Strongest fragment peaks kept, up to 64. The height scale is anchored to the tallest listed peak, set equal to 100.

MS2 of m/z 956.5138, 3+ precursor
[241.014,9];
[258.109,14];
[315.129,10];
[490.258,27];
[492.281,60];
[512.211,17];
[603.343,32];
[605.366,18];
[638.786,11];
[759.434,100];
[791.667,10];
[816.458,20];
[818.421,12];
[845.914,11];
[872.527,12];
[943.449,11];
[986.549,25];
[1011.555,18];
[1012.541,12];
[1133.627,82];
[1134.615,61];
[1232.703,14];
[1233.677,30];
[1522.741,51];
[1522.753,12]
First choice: LVGEALQKD(+57.02)PNNADLVFNLGVLSANAK
ID confidence: 10%
Close rivals: LVGE(+57.02)ALQKDPNNADLVFNLGVLSANAK (10%); LVGEALQK(+57.02)DPNNADLVFNLGVLSANAK (5%); (+57.02)-LVGEALQKDPNNADLVFNLGVLSANAK (5%)
Same sequence; the site is what is uncertain.
Peaks accounted for (first sequence): 258.109: int GEA, 490.258: y5, 512.211: int PNNAD, 603.343: y6, 759.434: y8, 818.421: b15²⁺, 872.527: y9, 986.549: y10, 1011.555: b9, 1133.627: y11, 1232.703: y12, 1522.753: b14

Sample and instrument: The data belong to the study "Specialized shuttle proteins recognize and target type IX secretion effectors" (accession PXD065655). Sample organism: Flavobacterium johnsoniae. The sample: strain: CJ1827 (streptomycin-resistant derivative of ATCC 17061); material: cell lysate; medium: Casitone Yeast Extract (CYE); extract: anti-GFP co-immunoprecipitation after DSSO cross-linking. Cleaved with trypsin. The peptides were measured on Q Exactive Plus. The software merged each recognised isotope cluster into one peak at charge 1.